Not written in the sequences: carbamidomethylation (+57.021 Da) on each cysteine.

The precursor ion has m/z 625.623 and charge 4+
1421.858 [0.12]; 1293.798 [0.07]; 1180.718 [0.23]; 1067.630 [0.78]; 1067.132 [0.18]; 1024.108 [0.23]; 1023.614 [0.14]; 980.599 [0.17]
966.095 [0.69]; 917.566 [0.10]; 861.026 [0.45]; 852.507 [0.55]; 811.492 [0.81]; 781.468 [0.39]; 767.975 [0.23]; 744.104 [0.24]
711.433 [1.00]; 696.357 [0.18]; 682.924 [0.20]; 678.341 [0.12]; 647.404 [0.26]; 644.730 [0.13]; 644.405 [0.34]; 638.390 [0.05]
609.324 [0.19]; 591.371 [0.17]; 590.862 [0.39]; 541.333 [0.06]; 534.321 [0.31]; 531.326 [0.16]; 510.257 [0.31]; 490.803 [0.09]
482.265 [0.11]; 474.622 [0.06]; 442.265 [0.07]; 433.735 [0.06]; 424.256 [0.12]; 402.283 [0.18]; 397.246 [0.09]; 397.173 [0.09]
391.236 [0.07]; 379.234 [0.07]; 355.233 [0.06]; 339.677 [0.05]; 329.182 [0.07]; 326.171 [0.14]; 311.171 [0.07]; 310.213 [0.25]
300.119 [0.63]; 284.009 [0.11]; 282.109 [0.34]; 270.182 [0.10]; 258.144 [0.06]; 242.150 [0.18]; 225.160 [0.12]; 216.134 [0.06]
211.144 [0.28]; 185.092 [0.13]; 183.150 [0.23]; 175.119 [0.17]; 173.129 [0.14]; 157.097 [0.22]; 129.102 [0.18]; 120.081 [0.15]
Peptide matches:
* VGIPSDPLVSIGALISKAHLEKVR (very strong)
Chemical formula: C113H195N31O32
Explained intensity: 88%
Backbone bonds with an ion: 21 of 23
Source protein: 2-aminomuconic semialdehyde dehydrogenase (ALDH8A1, Q9H2A2)
Position in protein: 316-339
Species: Homo sapiens
Order not shown by the fragments: V1-G2, K22-V23
Matched peaks:
1421.858 [0.12] [y13]; 1293.798 [0.07] [y11]; 1180.718 [0.23] [y10]; 1067.630 [0.78] [y9]; 1067.132 [0.18] [y20^2]; 1024.108 [0.23] [y19^2 isotope]; 1023.614 [0.14] [y19^2]; 980.599 [0.17] [y8]
966.095 [0.69] [y18^2]; 917.566 [0.10] [y17^2]; 861.026 [0.45] [y16^2]; 852.507 [0.55] [y7]; 811.492 [0.81] [y15^2]; 781.468 [0.39] [y6]; 767.975 [0.23] [y14^2]; 744.104 [0.24] [y21^3]
711.433 [1.00] [y13^2]; 696.357 [0.18] [unassigned]; 682.924 [0.20] [y12^2]; 678.341 [0.12] [unassigned]; 647.404 [0.26] [y11^2]; 644.730 [0.13] [unassigned]; 644.405 [0.34] [y5]; 638.390 [0.05] [unassigned]
609.324 [0.19] [int. PSDPLV]; 591.371 [0.17] [unassigned]; 590.862 [0.39] [y10^2]; 541.333 [0.06] [y15^3]; 534.321 [0.31] [y9^2]; 531.326 [0.16] [y4]; 510.257 [0.31] [int. PSDPL]; 490.803 [0.09] [y8^2]
482.265 [0.11] [unassigned]; 474.622 [0.06] [y13^3]; 442.265 [0.07] [unassigned]; 433.735 [0.06] [unassigned]; 424.256 [0.12] [unassigned]; 402.283 [0.18] [y3]; 397.246 [0.09] [int. PLVS]; 397.173 [0.09] [int. PSDP]
391.236 [0.07] [y6^2]; 379.234 [0.07] [unassigned]; 355.233 [0.06] [int. IGAL]; 339.677 [0.05] [unassigned]; 329.182 [0.07] [int. SIGA]; 326.171 [0.14] [int. DPL]; 311.171 [0.07] [unassigned]; 310.213 [0.25] [int. PLV]
300.119 [0.63] [int. PSD]; 284.009 [0.11] [unassigned]; 282.109 [0.34] [int. PSD-H2O]; 270.182 [0.10] [b3]; 258.144 [0.06] [int. EK]; 242.150 [0.18] [int. IGA]; 225.160 [0.12] [unassigned]; 216.134 [0.06] [int. SK]
211.144 [0.28] [int. IP]; 185.092 [0.13] [int. PS]; 183.150 [0.23] [int. IP-CO]; 175.119 [0.17] [y1]; 173.129 [0.14] [unassigned]; 157.097 [0.22] [b2]; 129.102 [0.18] [a2]; 120.081 [0.15] [unassigned]

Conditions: Source organism: Homo sapiens. Digestion of the proteins employed trypsin. MS/MS fragmentation: HCD.